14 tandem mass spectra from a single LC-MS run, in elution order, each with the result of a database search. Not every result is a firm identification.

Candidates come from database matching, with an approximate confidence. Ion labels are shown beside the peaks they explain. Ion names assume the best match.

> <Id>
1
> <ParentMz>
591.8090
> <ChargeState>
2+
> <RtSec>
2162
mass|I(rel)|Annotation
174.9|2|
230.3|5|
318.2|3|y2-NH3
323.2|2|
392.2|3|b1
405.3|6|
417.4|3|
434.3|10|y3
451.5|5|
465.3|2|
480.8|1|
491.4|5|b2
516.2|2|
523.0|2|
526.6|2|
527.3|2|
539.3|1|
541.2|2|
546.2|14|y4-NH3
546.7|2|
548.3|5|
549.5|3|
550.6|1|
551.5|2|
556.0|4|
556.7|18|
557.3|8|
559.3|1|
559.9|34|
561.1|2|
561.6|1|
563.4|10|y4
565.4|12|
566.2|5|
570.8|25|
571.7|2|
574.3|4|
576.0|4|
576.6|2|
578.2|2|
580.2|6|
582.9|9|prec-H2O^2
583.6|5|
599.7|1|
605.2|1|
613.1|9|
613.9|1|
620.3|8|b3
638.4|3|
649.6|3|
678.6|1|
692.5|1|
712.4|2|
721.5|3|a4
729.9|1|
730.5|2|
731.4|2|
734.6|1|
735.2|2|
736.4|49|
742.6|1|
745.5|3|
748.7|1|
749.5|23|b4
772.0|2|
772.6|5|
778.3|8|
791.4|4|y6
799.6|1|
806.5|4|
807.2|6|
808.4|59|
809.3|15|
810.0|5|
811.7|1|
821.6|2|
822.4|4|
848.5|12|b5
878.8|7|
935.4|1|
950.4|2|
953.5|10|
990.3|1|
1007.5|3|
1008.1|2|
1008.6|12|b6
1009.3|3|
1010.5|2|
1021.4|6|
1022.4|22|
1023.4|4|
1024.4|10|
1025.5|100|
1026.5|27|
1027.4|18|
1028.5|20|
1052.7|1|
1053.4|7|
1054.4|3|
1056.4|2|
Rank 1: [TMTpro]-SVEEVC[Carbamidomethyl]R
Assignment confidence: 80%

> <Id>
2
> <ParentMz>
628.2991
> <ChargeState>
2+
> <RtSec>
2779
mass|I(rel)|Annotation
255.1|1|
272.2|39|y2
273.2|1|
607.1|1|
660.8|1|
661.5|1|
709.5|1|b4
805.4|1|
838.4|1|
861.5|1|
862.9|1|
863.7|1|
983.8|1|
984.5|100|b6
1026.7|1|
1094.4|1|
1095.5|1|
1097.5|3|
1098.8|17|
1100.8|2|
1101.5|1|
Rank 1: [TMTpro]-MMAAC[Carbamidomethyl]DPR
Assignment confidence: 35%

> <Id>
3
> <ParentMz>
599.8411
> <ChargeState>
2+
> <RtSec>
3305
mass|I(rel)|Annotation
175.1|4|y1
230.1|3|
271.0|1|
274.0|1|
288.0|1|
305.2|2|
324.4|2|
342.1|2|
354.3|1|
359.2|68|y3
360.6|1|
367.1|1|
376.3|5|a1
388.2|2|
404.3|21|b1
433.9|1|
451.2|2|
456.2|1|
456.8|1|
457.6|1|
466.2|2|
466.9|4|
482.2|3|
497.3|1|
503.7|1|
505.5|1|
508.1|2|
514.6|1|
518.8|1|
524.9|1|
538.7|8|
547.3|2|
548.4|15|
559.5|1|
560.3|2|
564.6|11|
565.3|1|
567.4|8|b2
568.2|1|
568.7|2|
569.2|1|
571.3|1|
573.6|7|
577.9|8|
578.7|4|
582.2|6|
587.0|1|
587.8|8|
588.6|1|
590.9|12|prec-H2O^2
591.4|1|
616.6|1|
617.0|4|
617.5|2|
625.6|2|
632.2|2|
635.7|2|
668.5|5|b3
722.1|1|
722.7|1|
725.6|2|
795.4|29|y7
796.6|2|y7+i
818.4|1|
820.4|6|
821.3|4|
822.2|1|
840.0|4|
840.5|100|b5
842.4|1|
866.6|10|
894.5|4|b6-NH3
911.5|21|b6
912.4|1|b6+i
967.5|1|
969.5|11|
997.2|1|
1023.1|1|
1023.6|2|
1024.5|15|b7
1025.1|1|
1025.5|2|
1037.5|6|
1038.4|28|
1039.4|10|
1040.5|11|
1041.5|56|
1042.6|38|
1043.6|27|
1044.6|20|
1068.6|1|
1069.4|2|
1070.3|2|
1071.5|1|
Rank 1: [TMTpro]-VYTGDALR
Assignment confidence: 99%
Modified residues: a TMTpro tag on the N-terminus
Cleavages seen: 6 of 7
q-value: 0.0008
Source protein: Proteasome subunit beta type-1 (Psmb1, O09061)
Organism: Mus musculus
Termini: one end was not made by the enzyme
Order not shown by the fragments: G4-D5

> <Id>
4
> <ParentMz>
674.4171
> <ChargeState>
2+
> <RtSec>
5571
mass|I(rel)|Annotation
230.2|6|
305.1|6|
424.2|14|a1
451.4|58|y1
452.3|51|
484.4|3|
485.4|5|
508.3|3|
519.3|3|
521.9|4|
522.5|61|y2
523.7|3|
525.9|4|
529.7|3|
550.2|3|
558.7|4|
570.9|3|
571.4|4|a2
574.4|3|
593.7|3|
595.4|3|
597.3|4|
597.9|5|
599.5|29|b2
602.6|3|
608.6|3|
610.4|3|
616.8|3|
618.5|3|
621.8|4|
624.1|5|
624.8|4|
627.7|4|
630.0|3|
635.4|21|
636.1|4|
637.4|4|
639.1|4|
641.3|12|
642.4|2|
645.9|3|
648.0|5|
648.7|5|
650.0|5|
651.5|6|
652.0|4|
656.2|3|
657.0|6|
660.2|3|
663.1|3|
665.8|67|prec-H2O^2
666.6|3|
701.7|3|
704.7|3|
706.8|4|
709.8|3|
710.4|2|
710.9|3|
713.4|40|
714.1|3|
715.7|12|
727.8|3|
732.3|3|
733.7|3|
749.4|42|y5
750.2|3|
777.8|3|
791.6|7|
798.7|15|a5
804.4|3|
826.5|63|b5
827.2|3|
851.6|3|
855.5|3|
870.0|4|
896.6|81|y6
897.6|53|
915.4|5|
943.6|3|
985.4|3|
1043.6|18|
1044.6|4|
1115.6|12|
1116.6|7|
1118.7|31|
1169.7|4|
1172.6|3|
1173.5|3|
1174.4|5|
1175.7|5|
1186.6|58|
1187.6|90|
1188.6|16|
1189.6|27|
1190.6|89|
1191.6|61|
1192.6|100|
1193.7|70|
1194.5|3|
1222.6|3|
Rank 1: [TMTpro]-FFVGAAK[TMTpro]
Assignment confidence: 99%
Modified residues: a TMTpro tag on the N-terminus and a TMTpro tag on K7
Cleavages seen: 4 of 6
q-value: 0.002
Source protein: Fas apoptotic inhibitory molecule 1 (Faim, Q9WUD8)
Organism: Mus musculus
Termini: one end was not made by the enzyme
Order not shown by the fragments: V3-A5

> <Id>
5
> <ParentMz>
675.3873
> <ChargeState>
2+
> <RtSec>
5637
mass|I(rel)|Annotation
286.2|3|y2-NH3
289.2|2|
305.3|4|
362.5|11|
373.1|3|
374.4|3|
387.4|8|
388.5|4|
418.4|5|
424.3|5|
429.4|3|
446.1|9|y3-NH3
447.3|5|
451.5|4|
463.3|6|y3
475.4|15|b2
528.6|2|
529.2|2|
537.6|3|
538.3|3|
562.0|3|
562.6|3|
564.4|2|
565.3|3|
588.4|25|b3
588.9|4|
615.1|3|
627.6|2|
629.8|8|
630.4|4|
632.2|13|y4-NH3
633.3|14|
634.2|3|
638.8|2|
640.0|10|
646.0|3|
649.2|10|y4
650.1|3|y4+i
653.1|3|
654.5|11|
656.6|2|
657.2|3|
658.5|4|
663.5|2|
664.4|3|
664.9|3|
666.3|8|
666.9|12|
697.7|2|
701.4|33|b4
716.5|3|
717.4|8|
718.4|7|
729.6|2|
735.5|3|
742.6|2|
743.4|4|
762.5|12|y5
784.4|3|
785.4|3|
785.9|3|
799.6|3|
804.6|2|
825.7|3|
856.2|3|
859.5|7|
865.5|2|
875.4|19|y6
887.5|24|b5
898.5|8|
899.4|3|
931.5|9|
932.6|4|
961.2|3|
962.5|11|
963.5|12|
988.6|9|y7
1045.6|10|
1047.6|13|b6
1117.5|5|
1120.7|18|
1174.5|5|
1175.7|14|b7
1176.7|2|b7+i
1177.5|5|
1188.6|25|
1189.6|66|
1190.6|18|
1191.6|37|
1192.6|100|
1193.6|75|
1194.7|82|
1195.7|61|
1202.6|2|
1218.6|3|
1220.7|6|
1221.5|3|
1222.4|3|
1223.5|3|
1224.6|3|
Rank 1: [TMTpro]-GLLLWC[Carbamidomethyl]QR
Assignment confidence: 99%
Modified residues: a TMTpro tag on the N-terminus and carbamidomethylation on C6
Cleavages seen: 7 of 7
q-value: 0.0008
Termini: one end was not made by the enzyme
Order not shown by the fragments: none

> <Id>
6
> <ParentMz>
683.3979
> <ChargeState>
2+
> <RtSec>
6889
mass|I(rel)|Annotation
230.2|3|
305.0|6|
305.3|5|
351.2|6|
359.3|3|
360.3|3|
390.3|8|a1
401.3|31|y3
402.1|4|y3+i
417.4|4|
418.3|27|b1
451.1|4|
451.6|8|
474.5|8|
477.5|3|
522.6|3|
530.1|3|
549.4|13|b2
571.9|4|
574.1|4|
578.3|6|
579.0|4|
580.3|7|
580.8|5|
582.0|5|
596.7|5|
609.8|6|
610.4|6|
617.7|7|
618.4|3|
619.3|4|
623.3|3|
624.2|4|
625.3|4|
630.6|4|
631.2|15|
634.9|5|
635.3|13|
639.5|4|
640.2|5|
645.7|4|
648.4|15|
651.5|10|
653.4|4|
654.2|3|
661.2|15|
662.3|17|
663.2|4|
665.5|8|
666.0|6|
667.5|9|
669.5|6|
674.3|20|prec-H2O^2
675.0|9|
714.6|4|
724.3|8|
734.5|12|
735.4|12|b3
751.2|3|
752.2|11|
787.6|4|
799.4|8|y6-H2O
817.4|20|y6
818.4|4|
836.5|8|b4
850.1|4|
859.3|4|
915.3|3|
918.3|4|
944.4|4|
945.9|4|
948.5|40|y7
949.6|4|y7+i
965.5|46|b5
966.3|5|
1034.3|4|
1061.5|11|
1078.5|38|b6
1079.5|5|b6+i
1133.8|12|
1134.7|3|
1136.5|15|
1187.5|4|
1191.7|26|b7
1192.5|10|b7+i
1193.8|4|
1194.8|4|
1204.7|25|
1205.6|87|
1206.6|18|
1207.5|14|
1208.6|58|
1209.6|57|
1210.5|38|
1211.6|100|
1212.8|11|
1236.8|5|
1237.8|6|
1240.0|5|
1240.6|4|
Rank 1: [TMTpro]-LMWTELIR
Assignment confidence: 99%
Modified residues: a TMTpro tag on the N-terminus
Cleavages seen: 7 of 7
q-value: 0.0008
Source protein: NADH dehydrogenase [ubiquinone] iron-sulfur protein 8, mitochondrial (Ndufs8, Q8K3J1)
Organism: Mus musculus
Termini: one end was not made by the enzyme
Order not shown by the fragments: none

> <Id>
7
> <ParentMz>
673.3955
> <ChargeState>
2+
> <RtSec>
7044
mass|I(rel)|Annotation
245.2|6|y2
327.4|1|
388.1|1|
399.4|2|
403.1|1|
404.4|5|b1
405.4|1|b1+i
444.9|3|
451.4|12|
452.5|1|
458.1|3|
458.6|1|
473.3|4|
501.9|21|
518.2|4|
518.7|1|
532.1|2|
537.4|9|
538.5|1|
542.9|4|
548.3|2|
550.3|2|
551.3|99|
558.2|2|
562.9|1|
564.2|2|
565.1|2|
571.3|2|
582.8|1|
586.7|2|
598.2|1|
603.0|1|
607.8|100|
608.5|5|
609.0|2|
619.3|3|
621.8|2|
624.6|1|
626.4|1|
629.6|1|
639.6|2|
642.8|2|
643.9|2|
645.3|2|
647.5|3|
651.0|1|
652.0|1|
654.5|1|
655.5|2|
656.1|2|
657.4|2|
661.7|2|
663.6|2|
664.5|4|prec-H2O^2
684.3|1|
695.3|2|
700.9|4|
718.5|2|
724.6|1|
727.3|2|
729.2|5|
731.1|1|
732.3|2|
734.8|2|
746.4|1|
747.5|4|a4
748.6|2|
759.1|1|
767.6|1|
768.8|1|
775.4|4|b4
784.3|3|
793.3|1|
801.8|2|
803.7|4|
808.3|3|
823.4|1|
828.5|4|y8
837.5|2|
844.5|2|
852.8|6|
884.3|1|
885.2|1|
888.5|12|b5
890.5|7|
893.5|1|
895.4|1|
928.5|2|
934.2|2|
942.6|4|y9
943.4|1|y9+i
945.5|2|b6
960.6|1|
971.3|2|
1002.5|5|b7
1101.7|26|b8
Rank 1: [TMTpro]-VNPC[Carbamidomethyl]IGGVIL
Assignment confidence: 90%
Modified residues: a TMTpro tag on the N-terminus and carbamidomethylation on C4
Cleavages seen: 7 of 9
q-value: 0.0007
Termini: one end was not made by the enzyme
Order not shown by the fragments: P3-C4

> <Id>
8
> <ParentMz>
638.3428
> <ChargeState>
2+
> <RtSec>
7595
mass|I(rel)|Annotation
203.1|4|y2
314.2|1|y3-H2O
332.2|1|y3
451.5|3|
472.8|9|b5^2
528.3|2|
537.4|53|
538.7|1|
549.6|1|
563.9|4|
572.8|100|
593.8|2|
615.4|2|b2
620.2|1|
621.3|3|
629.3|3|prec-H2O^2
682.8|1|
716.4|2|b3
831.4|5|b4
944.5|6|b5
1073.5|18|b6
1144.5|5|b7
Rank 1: [TMTpro]-YFTDLEAL
Assignment confidence: 99%
Modified residues: a TMTpro tag on the N-terminus
Cleavages seen: 6 of 7
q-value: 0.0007
Source protein: Rod cGMP-specific 3',5'-cyclic phosphodiesterase subunit alpha (Pde6a, P27664)
Organism: Mus musculus
Termini: one end was not made by the enzyme
Order not shown by the fragments: Y1-F2

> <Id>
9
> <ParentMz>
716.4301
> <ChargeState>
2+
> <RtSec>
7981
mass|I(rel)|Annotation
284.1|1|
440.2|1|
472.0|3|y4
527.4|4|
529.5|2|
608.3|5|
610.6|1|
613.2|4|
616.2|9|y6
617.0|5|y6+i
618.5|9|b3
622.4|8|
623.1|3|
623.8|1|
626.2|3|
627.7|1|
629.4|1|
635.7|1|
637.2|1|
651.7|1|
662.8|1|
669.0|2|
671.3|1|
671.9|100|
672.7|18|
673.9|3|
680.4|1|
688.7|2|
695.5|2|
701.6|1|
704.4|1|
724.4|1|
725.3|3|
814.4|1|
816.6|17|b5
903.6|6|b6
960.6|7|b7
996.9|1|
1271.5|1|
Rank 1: [TMTpro]-SLIVVSGPWVA
Assignment confidence: 85%
Modified residues: a TMTpro tag on the N-terminus
Cleavages seen: 4 of 10
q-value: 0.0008
Source protein: Beta-crystallin B1 (Crybb1, Q9WVJ5)
Organism: Mus musculus
Termini: one end was not made by the enzyme
Order not shown by the fragments: S1-I3, P8-A11

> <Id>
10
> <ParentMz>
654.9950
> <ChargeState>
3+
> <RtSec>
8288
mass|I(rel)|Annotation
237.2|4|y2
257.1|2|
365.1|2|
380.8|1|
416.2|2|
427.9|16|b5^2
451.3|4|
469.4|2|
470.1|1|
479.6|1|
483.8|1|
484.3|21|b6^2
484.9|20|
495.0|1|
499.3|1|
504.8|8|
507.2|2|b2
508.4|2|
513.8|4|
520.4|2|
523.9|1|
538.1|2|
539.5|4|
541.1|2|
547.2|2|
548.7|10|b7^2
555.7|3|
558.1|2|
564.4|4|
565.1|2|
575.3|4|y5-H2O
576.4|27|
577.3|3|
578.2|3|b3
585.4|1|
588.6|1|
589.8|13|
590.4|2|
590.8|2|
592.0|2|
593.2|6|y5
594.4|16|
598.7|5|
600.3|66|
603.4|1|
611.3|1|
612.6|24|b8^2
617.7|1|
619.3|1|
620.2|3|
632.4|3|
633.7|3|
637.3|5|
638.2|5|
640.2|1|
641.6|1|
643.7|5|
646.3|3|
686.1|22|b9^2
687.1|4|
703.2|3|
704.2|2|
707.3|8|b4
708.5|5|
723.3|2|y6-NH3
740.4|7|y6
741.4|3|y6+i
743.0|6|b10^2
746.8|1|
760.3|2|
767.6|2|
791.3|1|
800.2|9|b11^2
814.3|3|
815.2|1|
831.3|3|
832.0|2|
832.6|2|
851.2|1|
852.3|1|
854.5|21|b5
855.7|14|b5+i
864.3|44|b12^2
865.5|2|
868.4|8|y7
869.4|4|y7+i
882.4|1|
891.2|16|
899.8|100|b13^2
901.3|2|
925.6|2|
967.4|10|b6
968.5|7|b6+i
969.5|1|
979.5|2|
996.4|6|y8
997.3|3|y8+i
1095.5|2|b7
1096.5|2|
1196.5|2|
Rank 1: [TMTpro]-MAAEFIQQFNNQAF
Assignment confidence: 90%
Modified residues: a TMTpro tag on the N-terminus
Cleavages seen: 12 of 13
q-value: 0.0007
Source protein: Vesicle-fusing ATPase (Nsf, P46460)
Organism: Mus musculus
Termini: one end was not made by the enzyme
Order not shown by the fragments: M1-A2

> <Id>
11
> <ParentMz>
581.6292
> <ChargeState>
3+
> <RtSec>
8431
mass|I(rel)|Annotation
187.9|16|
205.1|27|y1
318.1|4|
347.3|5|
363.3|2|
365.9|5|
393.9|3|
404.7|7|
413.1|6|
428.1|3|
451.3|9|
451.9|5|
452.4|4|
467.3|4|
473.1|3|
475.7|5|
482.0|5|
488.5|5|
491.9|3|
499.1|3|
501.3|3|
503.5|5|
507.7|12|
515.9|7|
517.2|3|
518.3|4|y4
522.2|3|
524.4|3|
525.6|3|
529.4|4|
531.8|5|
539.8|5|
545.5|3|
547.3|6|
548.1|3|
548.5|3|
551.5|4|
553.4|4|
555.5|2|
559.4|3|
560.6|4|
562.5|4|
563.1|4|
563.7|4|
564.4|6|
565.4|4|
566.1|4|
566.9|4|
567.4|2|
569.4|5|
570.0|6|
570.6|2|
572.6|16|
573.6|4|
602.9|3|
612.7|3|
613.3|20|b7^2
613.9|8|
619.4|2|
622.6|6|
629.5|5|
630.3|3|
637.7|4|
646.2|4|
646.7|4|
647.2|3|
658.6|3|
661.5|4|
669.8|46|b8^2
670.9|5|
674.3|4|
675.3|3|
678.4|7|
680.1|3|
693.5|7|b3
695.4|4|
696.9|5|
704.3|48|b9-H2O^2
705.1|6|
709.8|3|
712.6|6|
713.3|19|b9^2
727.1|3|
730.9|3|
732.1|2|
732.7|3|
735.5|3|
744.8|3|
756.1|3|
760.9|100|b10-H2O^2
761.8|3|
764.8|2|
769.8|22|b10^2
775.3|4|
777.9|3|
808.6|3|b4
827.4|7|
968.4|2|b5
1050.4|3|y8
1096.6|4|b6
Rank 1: [TMTpro]-FLQDC[Carbamidomethyl]QELSLW
Assignment confidence: 90%
Modified residues: a TMTpro tag on the N-terminus and carbamidomethylation on C5
Cleavages seen: 8 of 10
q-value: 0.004
Source protein: Spectrin beta chain, non-erythrocytic 1 (Sptbn1, Q62261)
Organism: Mus musculus
Termini: one end was not made by the enzyme
Order not shown by the fragments: F1-Q3

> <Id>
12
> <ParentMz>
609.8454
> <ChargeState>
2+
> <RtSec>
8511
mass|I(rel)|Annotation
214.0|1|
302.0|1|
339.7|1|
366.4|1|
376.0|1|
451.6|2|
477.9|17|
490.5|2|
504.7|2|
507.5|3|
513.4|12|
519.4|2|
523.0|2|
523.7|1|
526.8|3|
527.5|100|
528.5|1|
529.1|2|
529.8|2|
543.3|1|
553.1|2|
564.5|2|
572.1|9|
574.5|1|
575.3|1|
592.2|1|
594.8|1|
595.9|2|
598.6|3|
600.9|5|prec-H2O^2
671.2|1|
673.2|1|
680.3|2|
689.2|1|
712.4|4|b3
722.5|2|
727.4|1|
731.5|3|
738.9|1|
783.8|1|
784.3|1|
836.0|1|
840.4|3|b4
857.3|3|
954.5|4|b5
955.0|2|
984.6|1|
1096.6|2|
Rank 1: [TMTpro]-FFIQNVF
Assignment confidence: 40%

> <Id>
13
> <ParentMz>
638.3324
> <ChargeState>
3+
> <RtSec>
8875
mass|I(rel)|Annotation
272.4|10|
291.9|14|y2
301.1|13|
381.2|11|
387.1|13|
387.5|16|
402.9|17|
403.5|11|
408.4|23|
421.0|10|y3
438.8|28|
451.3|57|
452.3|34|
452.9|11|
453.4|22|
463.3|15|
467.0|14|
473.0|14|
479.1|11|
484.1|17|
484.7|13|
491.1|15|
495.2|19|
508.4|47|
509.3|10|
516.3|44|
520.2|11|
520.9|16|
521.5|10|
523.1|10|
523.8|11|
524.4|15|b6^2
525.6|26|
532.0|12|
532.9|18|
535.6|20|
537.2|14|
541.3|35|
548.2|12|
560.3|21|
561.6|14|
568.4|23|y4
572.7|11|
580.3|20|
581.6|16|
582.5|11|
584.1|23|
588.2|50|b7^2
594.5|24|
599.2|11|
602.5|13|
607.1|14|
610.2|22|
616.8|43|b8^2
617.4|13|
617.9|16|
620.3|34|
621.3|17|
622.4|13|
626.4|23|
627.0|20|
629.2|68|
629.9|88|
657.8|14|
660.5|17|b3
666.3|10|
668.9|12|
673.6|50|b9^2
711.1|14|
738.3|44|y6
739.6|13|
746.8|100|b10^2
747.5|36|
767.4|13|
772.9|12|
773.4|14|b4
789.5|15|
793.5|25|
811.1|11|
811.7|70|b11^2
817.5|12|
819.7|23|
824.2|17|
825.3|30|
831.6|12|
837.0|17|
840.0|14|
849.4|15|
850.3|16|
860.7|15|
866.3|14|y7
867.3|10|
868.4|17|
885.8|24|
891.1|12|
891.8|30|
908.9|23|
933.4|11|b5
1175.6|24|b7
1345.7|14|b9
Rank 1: [TMTpro]-LLELC[Carbamidomethyl]NQGLFEC[Carbamidomethyl]L
Assignment confidence: 90%
Modified residues: a TMTpro tag on the N-terminus, carbamidomethylation on C5 and carbamidomethylation on C12
Cleavages seen: 9 of 12
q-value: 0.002
Source protein: Large proline-rich protein BAG6 (Bag6, Q9Z1R2)
Organism: Mus musculus
Termini: one end was not made by the enzyme
Order not shown by the fragments: L1-E3, C12-L13

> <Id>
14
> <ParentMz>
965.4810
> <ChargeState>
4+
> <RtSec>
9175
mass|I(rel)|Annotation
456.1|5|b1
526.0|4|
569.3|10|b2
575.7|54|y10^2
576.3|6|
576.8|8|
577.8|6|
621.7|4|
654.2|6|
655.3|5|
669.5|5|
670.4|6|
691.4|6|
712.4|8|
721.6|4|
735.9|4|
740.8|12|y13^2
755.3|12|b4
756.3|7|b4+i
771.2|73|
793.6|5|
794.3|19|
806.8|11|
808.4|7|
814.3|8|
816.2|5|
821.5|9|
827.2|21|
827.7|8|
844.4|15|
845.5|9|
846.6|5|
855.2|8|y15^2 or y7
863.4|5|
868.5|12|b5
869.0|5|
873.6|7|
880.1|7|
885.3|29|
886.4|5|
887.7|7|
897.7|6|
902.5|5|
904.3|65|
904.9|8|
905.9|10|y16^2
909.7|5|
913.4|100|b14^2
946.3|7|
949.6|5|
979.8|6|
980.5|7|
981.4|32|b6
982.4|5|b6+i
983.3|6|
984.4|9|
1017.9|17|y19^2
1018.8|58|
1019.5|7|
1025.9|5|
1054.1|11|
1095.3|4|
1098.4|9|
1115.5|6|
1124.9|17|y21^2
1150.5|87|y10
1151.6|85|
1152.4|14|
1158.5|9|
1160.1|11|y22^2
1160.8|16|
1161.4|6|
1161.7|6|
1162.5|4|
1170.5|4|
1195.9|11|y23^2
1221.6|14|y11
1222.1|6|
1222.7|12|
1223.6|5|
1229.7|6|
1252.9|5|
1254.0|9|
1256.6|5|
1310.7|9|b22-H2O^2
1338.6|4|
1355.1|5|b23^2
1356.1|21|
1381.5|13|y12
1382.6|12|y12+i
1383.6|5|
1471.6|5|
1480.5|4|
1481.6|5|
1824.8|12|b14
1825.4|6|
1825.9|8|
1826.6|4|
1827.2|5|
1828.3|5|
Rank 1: [TMTpro]-C[Trioxidation]LGELIC[Carbamidomethyl]TLNAANVPAGTEVVC[Carbamidomethyl]APPTAYIDFAR
Assignment confidence: 90%
Modified residues: a TMTpro tag on the N-terminus, trioxidation on C1, carbamidomethylation on C7 and carbamidomethylation on C22
Cleavages seen: 14 of 32
Source protein: Triosephosphate isomerase (Tpi1, P17751)
Organism: Mus musculus
Order not shown by the fragments: G3-E4, C7-N10, N13-V14, P15-G17, T18-V20, P24-R33

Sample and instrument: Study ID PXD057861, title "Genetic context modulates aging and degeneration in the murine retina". Organism of origin: Mus musculus. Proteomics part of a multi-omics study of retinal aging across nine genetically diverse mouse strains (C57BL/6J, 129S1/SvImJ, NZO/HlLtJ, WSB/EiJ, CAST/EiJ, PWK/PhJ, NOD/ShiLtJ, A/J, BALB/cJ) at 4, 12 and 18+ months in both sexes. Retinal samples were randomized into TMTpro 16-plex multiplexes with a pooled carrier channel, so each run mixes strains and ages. Sample conditions: material: retina; mixed conditions: nine mouse strains at 4, 12 and 18 months, both sexes, plus pooled carrier channel. The digest was prepared with trypsin. MS/MS on Orbitrap Eclipse, fragmentation by CID. Fragments were measured at unit resolution, so match them within 0.5 m/z.